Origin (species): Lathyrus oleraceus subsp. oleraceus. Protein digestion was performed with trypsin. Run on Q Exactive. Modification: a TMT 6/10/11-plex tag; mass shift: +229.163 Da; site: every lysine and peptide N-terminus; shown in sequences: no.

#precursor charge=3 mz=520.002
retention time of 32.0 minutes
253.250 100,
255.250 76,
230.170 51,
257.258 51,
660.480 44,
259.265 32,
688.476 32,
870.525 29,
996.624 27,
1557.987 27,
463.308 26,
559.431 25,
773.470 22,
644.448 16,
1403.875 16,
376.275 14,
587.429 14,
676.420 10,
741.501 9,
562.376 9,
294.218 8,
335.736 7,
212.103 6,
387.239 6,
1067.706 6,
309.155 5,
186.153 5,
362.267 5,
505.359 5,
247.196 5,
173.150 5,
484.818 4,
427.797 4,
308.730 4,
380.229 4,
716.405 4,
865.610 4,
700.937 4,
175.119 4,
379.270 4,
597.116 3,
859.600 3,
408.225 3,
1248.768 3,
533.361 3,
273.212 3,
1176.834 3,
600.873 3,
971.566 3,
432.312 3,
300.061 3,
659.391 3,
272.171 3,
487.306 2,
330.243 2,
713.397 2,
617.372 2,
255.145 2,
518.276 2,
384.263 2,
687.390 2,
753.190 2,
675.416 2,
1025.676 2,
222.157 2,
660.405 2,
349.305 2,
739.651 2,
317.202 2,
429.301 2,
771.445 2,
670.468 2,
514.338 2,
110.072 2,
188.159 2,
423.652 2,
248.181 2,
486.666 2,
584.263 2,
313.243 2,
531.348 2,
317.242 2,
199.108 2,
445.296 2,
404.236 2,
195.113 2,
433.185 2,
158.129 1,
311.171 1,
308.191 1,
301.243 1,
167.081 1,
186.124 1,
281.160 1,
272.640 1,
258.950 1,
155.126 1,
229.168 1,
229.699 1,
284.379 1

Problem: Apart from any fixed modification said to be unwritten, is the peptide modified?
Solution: The answer is no.

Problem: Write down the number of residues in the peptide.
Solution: Peptide length = 8 residues.

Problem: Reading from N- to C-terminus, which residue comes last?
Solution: Lysine, K.

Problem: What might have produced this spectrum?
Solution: KTPPNVSK (99%)

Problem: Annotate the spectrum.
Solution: 230.170 = whole tag, 294.218 = b1 2+, 309.155 = int(PPN), 311.171 = int(PNV), 335.736 = b2-H2O 2+, 376.275 = y1, 384.263 = b3-H2O 2+, 387.239 = y5 2+, 408.225 = int(PPNV), 445.296 = y2-H2O, 463.308 = y2, 559.431 = a1, 562.376 = y3, 587.429 = b1, 659.391 = y4-NH3, 660.480 = a2, 670.468 = b2-H2O, 676.420 = y4, 688.476 = b2, 773.470 = y5, 870.525 = y6, 971.566 = y7, 996.624 = b5, 1557.987 = p

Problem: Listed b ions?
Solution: b1, b2 and b5.

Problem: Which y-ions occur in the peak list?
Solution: y1, y2, y3, y4, y5, y6 and y7.

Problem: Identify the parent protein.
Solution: Protein TIC 55, chloroplastic (TIC55, O49931, Pisum sativum), residues 213 to 220; it is shared, with other genes numbering 1.